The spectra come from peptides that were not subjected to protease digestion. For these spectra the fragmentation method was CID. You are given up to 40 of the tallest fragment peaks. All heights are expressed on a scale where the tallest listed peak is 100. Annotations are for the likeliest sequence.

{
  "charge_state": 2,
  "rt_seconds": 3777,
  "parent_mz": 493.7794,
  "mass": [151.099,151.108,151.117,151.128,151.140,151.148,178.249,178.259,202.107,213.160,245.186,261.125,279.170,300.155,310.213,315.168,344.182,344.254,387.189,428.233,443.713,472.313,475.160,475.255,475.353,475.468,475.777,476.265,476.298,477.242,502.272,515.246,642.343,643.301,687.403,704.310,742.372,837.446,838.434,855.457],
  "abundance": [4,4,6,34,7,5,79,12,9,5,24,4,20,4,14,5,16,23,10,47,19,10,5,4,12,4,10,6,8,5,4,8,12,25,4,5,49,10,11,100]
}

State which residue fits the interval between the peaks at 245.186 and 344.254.
That is a gap of 99.068, so it matches valine (V) (residue mass 99.068).

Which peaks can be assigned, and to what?
855.457 b8; 742.372 b7; 643.301 b6; 245.186 y2; 344.254 y3; 838.434 b8-NH3; 472.313 y4; 837.446 b8-H2O; 515.246 b5; 213.160 internal VL; 300.155 b3; 687.403 y6

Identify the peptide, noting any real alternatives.
ALDTNQVLL
Estimated confidence: high, 95%

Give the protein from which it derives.
Neurotrophin receptor-interacting factor homolog (ZNF274, Q96GC6), residues 433 to 441.

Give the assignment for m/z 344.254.
The ion at m/z 344.254 is y3, corresponding to the last 3 residues (VLL), charge 1+.